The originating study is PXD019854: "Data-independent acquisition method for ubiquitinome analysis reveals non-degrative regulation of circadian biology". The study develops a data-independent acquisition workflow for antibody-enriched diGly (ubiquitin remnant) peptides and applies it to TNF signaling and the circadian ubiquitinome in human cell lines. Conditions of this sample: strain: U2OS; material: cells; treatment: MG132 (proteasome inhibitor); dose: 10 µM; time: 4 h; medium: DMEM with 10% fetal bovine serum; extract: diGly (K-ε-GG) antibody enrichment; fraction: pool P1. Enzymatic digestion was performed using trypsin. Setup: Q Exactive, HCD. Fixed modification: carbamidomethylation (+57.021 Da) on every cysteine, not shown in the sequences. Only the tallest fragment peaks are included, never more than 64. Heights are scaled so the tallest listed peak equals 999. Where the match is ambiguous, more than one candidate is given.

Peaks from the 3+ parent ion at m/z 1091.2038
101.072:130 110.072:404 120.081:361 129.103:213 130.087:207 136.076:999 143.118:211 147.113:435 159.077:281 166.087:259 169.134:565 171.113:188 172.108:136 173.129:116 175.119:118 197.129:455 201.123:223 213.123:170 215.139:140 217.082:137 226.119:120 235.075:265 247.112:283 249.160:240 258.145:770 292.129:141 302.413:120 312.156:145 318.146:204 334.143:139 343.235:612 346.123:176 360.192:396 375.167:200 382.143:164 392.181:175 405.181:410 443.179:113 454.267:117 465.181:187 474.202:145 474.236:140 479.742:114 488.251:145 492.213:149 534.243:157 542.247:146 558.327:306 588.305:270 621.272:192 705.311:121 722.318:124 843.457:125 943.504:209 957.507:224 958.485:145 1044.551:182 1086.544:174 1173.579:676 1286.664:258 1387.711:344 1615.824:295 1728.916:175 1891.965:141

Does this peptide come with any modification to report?
Yes. Modification(s): oxidation on M4 and a diglycine remnant of ubiquitin on K23.

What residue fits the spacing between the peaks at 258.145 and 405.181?
The gap is 147.036, which matches methionine (M) with oxidation, residue mass 147.035.

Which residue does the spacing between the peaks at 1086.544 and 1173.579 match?
Here the gap is 87.035, a match for serine (S) with its residue mass of 87.032.

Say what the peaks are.
mz,ion
147.113,y1
343.235,y3
843.457,y6
957.507,y7
1086.544,y8
1173.579,y9
1286.664,y10
1387.711,y11
1615.824,y13
1728.916,y14
1891.965,y15
1044.551,y17^2
159.077,b2
258.145,b3
405.181,b4
492.213,b5
129.103,y1-H2O
130.087,y1-NH3
454.267,y4-H2O
474.202,b5-H2O
621.272,b6-H2O
722.318,b7-H2O
143.118,internal-AV-CO
169.134,internal-PV-CO
171.113,internal-AV
173.129,internal-TV-CO
197.129,internal-PV
201.123,internal-TV
215.139,internal-LT
217.082,internal-TD
235.075,internal-M[+15.9949]S
247.112,internal-VM[+15.9949]
334.143,internal-VM[+15.9949]S
346.123,internal-TDE
360.192,internal-PVY
382.143,internal-M[+15.9949]SF
392.181,internal-YID
443.179,internal-TDEP
588.305,internal-PVYID
120.081,imm(F)
136.076,imm(Y)

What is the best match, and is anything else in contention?
SAVM[+15.9949]SFTVTDEPVYIDLTLSENK[+114.0429]EEPVK, confident, 99%

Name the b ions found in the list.
b2, b3, b4 and b5.

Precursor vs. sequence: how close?
Expected m/z 1091.2024; deviation +1.3 ppm.